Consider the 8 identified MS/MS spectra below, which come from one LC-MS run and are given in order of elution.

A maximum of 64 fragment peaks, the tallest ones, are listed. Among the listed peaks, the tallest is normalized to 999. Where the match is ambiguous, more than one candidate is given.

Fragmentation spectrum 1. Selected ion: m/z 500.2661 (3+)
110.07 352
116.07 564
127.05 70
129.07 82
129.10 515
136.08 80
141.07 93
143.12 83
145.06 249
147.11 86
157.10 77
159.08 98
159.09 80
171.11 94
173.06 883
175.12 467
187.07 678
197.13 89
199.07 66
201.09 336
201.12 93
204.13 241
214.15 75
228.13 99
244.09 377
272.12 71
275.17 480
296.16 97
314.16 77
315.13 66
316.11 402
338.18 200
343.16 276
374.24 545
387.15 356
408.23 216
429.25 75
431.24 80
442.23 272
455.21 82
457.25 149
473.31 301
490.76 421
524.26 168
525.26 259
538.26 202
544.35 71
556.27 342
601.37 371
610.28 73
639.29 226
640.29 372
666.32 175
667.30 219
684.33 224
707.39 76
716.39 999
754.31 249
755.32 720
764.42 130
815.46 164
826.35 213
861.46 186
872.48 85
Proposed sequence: QIAENAGVDGAVVAGK
Assignment confidence: 99%
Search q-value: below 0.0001; Protein match: Chaperonin GroEL (groEL1, A1B877); Location: 453-468
Assignments:
110.07 352 none
116.07 564 none
127.05 70 none
129.07 82 none
129.10 515 y1-H2O
136.08 80 none
141.07 93 none
143.12 83 none
145.06 249 none
147.11 86 y1
157.10 77 none
159.08 98 none
159.09 80 none
171.11 94 none
173.06 883 none
175.12 467 none
187.07 678 none
197.13 89 none
199.07 66 none
201.09 336 none
201.12 93 none
204.13 241 y2
214.15 75 a2
228.13 99 internal AGV
244.09 377 none
272.12 71 internal GVD
275.17 480 y3
296.16 97 b3-NH3
314.16 77 none
315.13 66 internal AEN
316.11 402 none
338.18 200 none
343.16 276 internal AGVD
374.24 545 y4
387.15 356 none
408.23 216 none
429.25 75 none
431.24 80 none
442.23 272 b4
455.21 82 none
457.25 149 none
473.31 301 y5
490.76 421 none
524.26 168 none
525.26 259 none
538.26 202 b5-H2O
544.35 71 y6
556.27 342 b5
601.37 371 y7
610.28 73 b6-NH3
639.29 226 none
640.29 372 none
666.32 175 b7-H2O
667.30 219 b7-NH3
684.33 224 b7
707.39 76 none
716.39 999 y8
754.31 249 none
755.32 720 none
764.42 130 none
815.46 164 y9
826.35 213 none
861.46 186 none
872.48 85 y10
Apparently also in the isolation window: DGADDWYR (2+), giving 173.06 is b2; 175.12 is y1; 244.09 is b3; 338.18 is y2; 524.26 is y3; 639.29 is y4; 754.31 is y5

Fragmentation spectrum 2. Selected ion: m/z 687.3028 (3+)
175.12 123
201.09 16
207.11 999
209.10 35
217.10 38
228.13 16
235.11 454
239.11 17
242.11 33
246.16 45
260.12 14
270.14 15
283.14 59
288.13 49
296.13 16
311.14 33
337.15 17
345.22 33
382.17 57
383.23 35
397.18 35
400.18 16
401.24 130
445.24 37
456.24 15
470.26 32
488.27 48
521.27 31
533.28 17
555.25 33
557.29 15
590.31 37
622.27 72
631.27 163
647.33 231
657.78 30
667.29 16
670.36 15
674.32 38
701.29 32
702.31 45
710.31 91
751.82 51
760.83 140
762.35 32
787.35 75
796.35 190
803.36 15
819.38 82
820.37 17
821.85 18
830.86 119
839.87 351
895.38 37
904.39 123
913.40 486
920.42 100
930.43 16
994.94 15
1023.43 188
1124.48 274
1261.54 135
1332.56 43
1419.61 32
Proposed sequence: AYFSATSAHTCTGDGGGMVAR
Assignment confidence: 90%
Assignments:
175.12 123 y1
201.09 16 none
207.11 999 a2
209.10 35 internal AH
217.10 38 b2-H2O
228.13 16 none
235.11 454 b2
239.11 17 internal HT
242.11 33 internal SAT-H2O
246.16 45 y2
260.12 14 internal SAT
270.14 15 none
283.14 59 internal YF-CO
288.13 49 none
296.13 16 internal SAH
311.14 33 internal YF
337.15 17 none
345.22 33 y3
382.17 57 b3
383.23 35 none
397.18 35 internal TSAH
400.18 16 none
401.24 130 none
445.24 37 none
456.24 15 none
470.26 32 none
488.27 48 none
521.27 31 none
533.28 17 y5
555.25 33 none
557.29 15 none
590.31 37 y6
622.27 72 y13-H2O++
631.27 163 y13++
647.33 231 y7
657.78 30 y14-H2O++
667.29 16 none
670.36 15 none
674.32 38 none
701.29 32 y15-H2O++
702.31 45 none
710.31 91 y15++
751.82 51 y16-H2O++
760.83 140 y16++
762.35 32 y8
787.35 75 y17-H2O++
796.35 190 y17++
803.36 15 none
819.38 82 y9
820.37 17 none
821.85 18 none
830.86 119 y18-H2O++
839.87 351 y18++
895.38 37 none
904.39 123 y19-H2O++
913.40 486 y19++
920.42 100 y10
930.43 16 none
994.94 15 y20++
1023.43 188 y11
1124.48 274 y12
1261.54 135 y13
1332.56 43 y14
1419.61 32 y15

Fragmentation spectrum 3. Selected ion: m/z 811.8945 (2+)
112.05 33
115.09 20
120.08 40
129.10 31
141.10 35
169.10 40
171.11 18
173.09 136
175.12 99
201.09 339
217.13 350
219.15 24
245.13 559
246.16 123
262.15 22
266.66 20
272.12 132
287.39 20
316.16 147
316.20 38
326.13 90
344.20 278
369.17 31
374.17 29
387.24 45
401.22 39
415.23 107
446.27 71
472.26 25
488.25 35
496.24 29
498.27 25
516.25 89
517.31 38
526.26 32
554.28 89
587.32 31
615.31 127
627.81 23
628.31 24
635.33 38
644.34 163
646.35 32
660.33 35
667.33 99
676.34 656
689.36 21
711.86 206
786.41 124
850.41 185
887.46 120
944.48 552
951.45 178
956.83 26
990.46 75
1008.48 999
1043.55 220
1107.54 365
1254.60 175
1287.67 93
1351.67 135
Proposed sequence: AEAPFVGTGM[Oxidation]EATVAR
Assignment confidence: 99%
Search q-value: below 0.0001; Protein match: DNA-directed RNA polymerase subunit beta (rpoB, A1B015); Location: 719-734
Assignments:
112.05 33 none
115.09 20 none
120.08 40 imm(F)
129.10 31 none
141.10 35 internal AP-CO
169.10 40 internal AP
171.11 18 internal VA
173.09 136 a2
175.12 99 y1
201.09 339 b2
217.13 350 internal PF-CO
219.15 24 none
245.13 559 internal PF
246.16 123 y2
262.15 22 none
266.66 20 none
272.12 132 b3
287.39 20 none
316.16 147 internal APF
316.20 38 none
326.13 90 none
344.20 278 internal PFV
369.17 31 none
374.17 29 none
387.24 45 none
401.22 39 internal PFVG
415.23 107 internal APFV
446.27 71 y4
472.26 25 none
488.25 35 a5
496.24 29 none
498.27 25 none
516.25 89 b5
517.31 38 y5
526.26 32 none
554.28 89 y11++
587.32 31 a6
615.31 127 b6
627.81 23 y12++
628.31 24 y12++ isotope
635.33 38 none
644.34 163 y13-CH4SO++
646.35 32 y6
660.33 35 none
667.33 99 y13-H2O++
676.34 656 y13++
689.36 21 none
711.86 206 y14++
786.41 124 y8-CH4SO
850.41 185 y8
887.46 120 y9-CH4SO
944.48 552 y10-CH4SO
951.45 178 y9
956.83 26 none
990.46 75 y10-H2O
1008.48 999 y10
1043.55 220 y11-CH4SO
1107.54 365 y11
1254.60 175 y12
1287.67 93 y13-CH4SO
1351.67 135 y13

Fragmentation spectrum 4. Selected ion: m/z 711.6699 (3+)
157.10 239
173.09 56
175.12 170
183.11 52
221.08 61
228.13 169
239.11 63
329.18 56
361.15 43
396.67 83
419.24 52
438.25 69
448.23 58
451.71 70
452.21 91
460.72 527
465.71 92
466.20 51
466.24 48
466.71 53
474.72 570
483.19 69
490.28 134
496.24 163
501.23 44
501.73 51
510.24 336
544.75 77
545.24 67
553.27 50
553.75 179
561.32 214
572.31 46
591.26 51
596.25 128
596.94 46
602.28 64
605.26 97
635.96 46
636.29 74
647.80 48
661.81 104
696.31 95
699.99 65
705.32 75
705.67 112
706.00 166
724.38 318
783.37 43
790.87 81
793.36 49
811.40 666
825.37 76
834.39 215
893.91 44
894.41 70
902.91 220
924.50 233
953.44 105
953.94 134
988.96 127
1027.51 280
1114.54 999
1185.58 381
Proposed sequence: GVATHSSGNHASCLSYAAMLR
Assignment confidence: 90%
Protein match: beta-hydroxyaspartate dehydratase (bhcB, A1B8Z2); Location: 72-92
Assignments:
157.10 239 b2
173.09 56 internal AT
175.12 170 y1
183.11 52 none
221.08 61 none
228.13 169 b3
239.11 63 internal TH
329.18 56 b4
361.15 43 none
396.67 83 none
419.24 52 y3
438.25 69 a5
448.23 58 b5-H2O
451.71 70 none
452.21 91 none
460.72 527 none
465.71 92 b10-H2O++
466.20 51 b10-NH3++
466.24 48 b5
466.71 53 b10-NH3++ isotope
474.72 570 b10++
483.19 69 none
490.28 134 y4
496.24 163 none
501.23 44 b11-H2O++
501.73 51 b11-H2O++ isotope
510.24 336 b11++
544.75 77 b12-H2O++
545.24 67 b12-NH3++
553.27 50 b6
553.75 179 b12++
561.32 214 y5
572.31 46 none
591.26 51 none
596.25 128 b13-H2O++
596.94 46 none
602.28 64 none
605.26 97 b13++
635.96 46 y18+++
636.29 74 y18+++ isotope
647.80 48 none
661.81 104 none
696.31 95 b15-H2O++
699.99 65 none
705.32 75 none
705.67 112 precursor-H2O+++
706.00 166 precursor-NH3+++
724.38 318 y6
783.37 43 none
790.87 81 y15++
793.36 49 b9-H2O
811.40 666 none
825.37 76 y16-H2O++
834.39 215 y16++
893.91 44 y17-H2O++
894.41 70 y17-H2O++ isotope
902.91 220 y17++
924.50 233 y8
953.44 105 y18++
953.94 134 y18++ isotope
988.96 127 y19++
1027.51 280 y9
1114.54 999 y10
1185.58 381 y11

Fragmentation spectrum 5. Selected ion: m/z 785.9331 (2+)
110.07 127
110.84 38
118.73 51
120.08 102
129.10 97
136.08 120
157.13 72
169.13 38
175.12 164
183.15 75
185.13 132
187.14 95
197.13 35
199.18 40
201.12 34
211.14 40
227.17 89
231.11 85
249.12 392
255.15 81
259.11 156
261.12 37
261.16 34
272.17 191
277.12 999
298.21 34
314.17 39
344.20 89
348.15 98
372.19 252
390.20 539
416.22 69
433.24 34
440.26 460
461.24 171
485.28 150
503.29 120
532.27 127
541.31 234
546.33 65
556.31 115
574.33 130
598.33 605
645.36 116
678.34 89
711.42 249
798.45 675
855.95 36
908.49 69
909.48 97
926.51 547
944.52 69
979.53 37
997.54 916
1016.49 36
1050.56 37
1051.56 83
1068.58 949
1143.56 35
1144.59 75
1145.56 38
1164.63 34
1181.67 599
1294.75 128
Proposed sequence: EFILAAQSIGTPAPR
Assignment confidence: 99%
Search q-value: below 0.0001; Protein match: Binding-protein-dependent transport systems inner membrane component (Pden_0606, A1AZM4); Location: 213-227
Assignments:
110.07 127 none
110.84 38 none
118.73 51 none
120.08 102 imm(F)
129.10 97 none
136.08 120 none
157.13 72 internal LA-CO
169.13 38 none
175.12 164 y1
183.15 75 none
185.13 132 internal LA
187.14 95 none
197.13 35 none
199.18 40 internal IL-CO
201.12 34 internal SI
211.14 40 none
227.17 89 internal IL
231.11 85 none
249.12 392 a2
255.15 81 y2-NH3
259.11 156 b2-H2O
261.12 37 none
261.16 34 internal FI
272.17 191 y2
277.12 999 b2
298.21 34 internal ILA
314.17 39 none
344.20 89 none
348.15 98 none
372.19 252 b3-H2O
390.20 539 b3
416.22 69 none
433.24 34 none
440.26 460 y4
461.24 171 none
485.28 150 b4-H2O
503.29 120 b4
532.27 127 none
541.31 234 y5
546.33 65 a5
556.31 115 b5-H2O
574.33 130 b5
598.33 605 y6
645.36 116 b6
678.34 89 none
711.42 249 y7
798.45 675 y8
855.95 36 none
908.49 69 y9-H2O
909.48 97 y9-NH3
926.51 547 y9
944.52 69 none
979.53 37 y10-H2O
997.54 916 y10
1016.49 36 none
1050.56 37 y11-H2O
1051.56 83 none
1068.58 949 y11
1143.56 35 none
1144.59 75 none
1145.56 38 none
1164.63 34 y12-NH3
1181.67 599 y12
1294.75 128 y13

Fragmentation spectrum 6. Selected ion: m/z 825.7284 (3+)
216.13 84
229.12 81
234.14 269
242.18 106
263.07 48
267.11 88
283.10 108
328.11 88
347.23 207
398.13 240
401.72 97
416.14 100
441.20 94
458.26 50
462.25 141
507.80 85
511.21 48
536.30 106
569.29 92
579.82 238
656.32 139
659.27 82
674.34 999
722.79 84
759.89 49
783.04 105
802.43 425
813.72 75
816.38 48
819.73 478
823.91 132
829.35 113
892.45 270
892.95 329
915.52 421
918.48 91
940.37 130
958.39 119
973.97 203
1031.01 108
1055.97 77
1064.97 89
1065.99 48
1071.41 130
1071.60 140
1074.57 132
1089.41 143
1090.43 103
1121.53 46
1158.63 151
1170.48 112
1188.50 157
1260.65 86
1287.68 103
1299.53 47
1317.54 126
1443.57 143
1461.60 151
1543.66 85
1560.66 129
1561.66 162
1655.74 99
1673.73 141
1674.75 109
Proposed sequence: EGNDLYHEMVESGVIKPDDLSK
Assignment confidence: 99%
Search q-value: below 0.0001; Protein match: ATP synthase subunit beta (atpD, A1B8P0); Location: 187-208
Assignments:
216.13 84 y2-H2O
229.12 81 internal DL
234.14 269 y2
242.18 106 internal IK
263.07 48 none
267.11 88 internal HE
283.10 108 b3-H2O
328.11 88 internal PDD
347.23 207 y3
398.13 240 b4-H2O
401.72 97 y7++
416.14 100 b4
441.20 94 internal PDDL
458.26 50 y8++
462.25 141 y4
507.80 85 y9++
511.21 48 b5-H2O
536.30 106 y10++
569.29 92 none
579.82 238 y11++
656.32 139 y6-H2O
659.27 82 b11++
674.34 999 y6
722.79 84 b13-NH3++
759.89 49 none
783.04 105 none
802.43 425 y7
813.72 75 none
816.38 48 none
819.73 478 precursor-H2O+++
823.91 132 y15++
829.35 113 b7
892.45 270 y16++
892.95 329 y16++ isotope
915.52 421 y8
918.48 91 none
940.37 130 b8-H2O
958.39 119 b8
973.97 203 y17++
1031.01 108 none
1055.97 77 b19-H2O++
1064.97 89 b19++
1065.99 48 none
1071.41 130 b9-H2O
1071.60 140 y10
1074.57 132 none
1089.41 143 b9
1090.43 103 none
1121.53 46 b20++
1158.63 151 y11
1170.48 112 b10-H2O
1188.50 157 b10
1260.65 86 none
1287.68 103 y12
1299.53 47 b11-H2O
1317.54 126 b11
1443.57 143 b13-H2O
1461.60 151 b13
1543.66 85 none
1560.66 129 b14
1561.66 162 b14 isotope
1655.74 99 b15-H2O
1673.73 141 b15
1674.75 109 none

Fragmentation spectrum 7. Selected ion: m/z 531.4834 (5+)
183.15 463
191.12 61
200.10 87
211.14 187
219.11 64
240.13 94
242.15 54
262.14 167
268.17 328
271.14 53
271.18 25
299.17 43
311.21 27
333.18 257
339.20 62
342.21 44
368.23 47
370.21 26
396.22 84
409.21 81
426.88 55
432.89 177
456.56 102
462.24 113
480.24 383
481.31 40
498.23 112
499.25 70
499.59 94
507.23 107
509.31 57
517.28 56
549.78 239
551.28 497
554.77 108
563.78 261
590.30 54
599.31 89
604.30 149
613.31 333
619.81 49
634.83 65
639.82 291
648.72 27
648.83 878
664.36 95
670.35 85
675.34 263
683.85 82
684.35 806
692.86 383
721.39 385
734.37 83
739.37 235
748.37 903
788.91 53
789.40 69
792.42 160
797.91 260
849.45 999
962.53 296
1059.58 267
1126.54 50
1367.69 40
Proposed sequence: EKHFYGGHGIVAAQVPLGAGLAFADK
Assignment confidence: 99%
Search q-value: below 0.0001; Protein match: Pyruvate dehydrogenase E1 component subunit alpha (pdhA, A1B8W4); Location: 117-142
Assignments:
183.15 463 internal PL-CO
191.12 61 internal AF-CO
200.10 87 internal AQ
211.14 187 internal PL
219.11 64 internal AF
240.13 94 b2-H2O
242.15 54 internal VAA
262.14 167 y2
268.17 328 internal PLG
271.14 53 internal AAQ
271.18 25 none
299.17 43 internal AQV
311.21 27 none
333.18 257 y3
339.20 62 internal PLGA
342.21 44 none
368.23 47 none
370.21 26 internal VAAQ
396.22 84 internal AQVP
409.21 81 b11+++
426.88 55 none
432.89 177 b12+++
456.56 102 b13+++
462.24 113 none
480.24 383 y4
481.31 40 none
498.23 112 b9-H2O++
499.25 70 b14+++
499.59 94 b14+++ isotope
507.23 107 b9++
509.31 57 internal PLGAGL
517.28 56 none
549.78 239 none
551.28 497 y5
554.77 108 b10-H2O++
563.78 261 b10++
590.30 54 none
599.31 89 none
604.30 149 b11-H2O++
613.31 333 b11++
619.81 49 none
634.83 65 none
639.82 291 b12-H2O++
648.72 27 none
648.83 878 b12++
664.36 95 y6
670.35 85 none
675.34 263 b13-H2O++
683.85 82 none
684.35 806 b13++
692.86 383 none
721.39 385 y7
734.37 83 none
739.37 235 b14-H2O++
748.37 903 b14++
788.91 53 b15-H2O++
789.40 69 b15-NH3++
792.42 160 y8
797.91 260 b15++
849.45 999 y9
962.53 296 y10
1059.58 267 y11
1126.54 50 b10
1367.69 40 b13

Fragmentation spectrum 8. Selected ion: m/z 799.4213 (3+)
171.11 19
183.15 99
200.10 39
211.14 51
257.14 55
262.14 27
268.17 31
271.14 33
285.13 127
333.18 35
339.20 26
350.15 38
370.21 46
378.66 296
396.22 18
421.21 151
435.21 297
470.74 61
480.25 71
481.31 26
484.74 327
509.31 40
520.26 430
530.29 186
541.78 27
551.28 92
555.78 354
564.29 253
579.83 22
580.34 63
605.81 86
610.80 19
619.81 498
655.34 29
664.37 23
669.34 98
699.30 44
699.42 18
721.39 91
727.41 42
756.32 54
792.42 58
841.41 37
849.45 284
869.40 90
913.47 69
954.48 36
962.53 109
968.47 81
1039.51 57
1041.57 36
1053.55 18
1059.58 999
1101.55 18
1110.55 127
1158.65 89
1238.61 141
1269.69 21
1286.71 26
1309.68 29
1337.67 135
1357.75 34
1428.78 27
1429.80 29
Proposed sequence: HFYGGHGIVAAQVPLGAGLAFADK
Assignment confidence: 99%
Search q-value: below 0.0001; Protein match: Pyruvate dehydrogenase E1 component subunit alpha (pdhA, A1B8W4); Location: 119-142
Assignments:
171.11 19 internal GI
183.15 99 internal PL-CO
200.10 39 internal AQ
211.14 51 internal PL
257.14 55 a2
262.14 27 y2
268.17 31 internal PLG
271.14 33 internal AAQ
285.13 127 b2
333.18 35 y3
339.20 26 internal PLGA
350.15 38 b6++
370.21 46 internal VAAQ
378.66 296 b7++
396.22 18 internal AQVP
421.21 151 none
435.21 297 b8++
470.74 61 none
480.25 71 y4
481.31 26 none
484.74 327 b9++
509.31 40 internal PLGAGL
520.26 430 b10++
530.29 186 y11++
541.78 27 none
551.28 92 y5
555.78 354 b11++
564.29 253 none
579.83 22 y12++
580.34 63 none
605.81 86 none
610.80 19 b12-H2O++
619.81 498 b12++
655.34 29 none
664.37 23 y6
669.34 98 b13++
699.30 44 b6
699.42 18 none
721.39 91 y7
727.41 42 none
756.32 54 b7
792.42 58 y8
841.41 37 a8
849.45 284 y9
869.40 90 b8
913.47 69 none
954.48 36 none
962.53 109 y10
968.47 81 b9
1039.51 57 b10
1041.57 36 y11-H2O
1053.55 18 none
1059.58 999 y11
1101.55 18 none
1110.55 127 b11
1158.65 89 y12
1238.61 141 b12
1269.69 21 y13-NH3
1286.71 26 y13
1309.68 29 a13
1337.67 135 b13
1357.75 34 y14
1428.78 27 y15
1429.80 29 none

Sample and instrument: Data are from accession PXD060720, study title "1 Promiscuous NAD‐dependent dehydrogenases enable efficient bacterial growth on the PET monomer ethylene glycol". Sample source (organism): Paracoccus denitrificans SD1. The study asks which enzymes let Paracoccus denitrificans grow on the PET monomer ethylene glycol. Label-free whole-cell proteomics compared cells grown on ethylene glycol with cells grown on glyoxylate, and also profiled laboratory-evolved strains grown on ethylene glycol. The sample: material: cells. Protease: trypsin. Spectra were recorded on Orbitrap Exploris 480 using HCD fragmentation.